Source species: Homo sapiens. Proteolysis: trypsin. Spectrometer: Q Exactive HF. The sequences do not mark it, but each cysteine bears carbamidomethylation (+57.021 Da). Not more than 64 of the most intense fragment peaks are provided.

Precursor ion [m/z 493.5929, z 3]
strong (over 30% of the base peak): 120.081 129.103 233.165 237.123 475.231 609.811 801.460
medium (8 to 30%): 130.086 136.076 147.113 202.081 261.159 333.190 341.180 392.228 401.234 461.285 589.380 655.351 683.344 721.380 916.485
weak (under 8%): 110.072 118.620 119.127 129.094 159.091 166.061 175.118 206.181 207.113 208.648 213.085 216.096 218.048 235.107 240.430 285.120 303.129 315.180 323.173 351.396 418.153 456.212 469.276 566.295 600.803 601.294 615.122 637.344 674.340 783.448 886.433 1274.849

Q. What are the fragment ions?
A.
147.113 → y1 +K
333.190 → y2 +W
461.285 → y3 +K
589.380 → y4 +K
801.460 → y6 +PD
401.234 → y6 2+
916.485 → y7 +D
566.295 → y9 2+ +NT
609.811 → y10 2+ +S
683.344 → y11 2+ +F
261.159 → b2 +IF
129.103 → y1-H2O
130.086 → y1-NH3
315.180 → y2-H2O
783.448 → y6-H2O
392.228 → y6-H2O 2+
600.803 → y10-H2O 2+
601.294 → y10-NH3 2+
674.340 → y11-H2O 2+
233.165 → a2
202.081 → int(SN)
207.113 → int(FS-CO)
213.085 → int(DP)
216.096 → int(NT)
235.107 → int(FS)
285.120 → int(SNT-H2O)
303.129 → int(SNT)
341.180 → int(PDK)
418.153 → int(SNTD)
469.276 → int(PDKK)
655.351 → int(PDKKW)
120.081 → immonium F
159.091 → immonium W

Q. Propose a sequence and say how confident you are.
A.
#1 IFSNTDPDKKWK | 0.99

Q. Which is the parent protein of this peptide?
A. Endoribonuclease LACTB2 (LACTB2, Q53H82), residues 274 to 285.

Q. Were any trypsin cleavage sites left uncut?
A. It contains 2, located after K9 and K10.

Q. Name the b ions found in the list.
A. b2.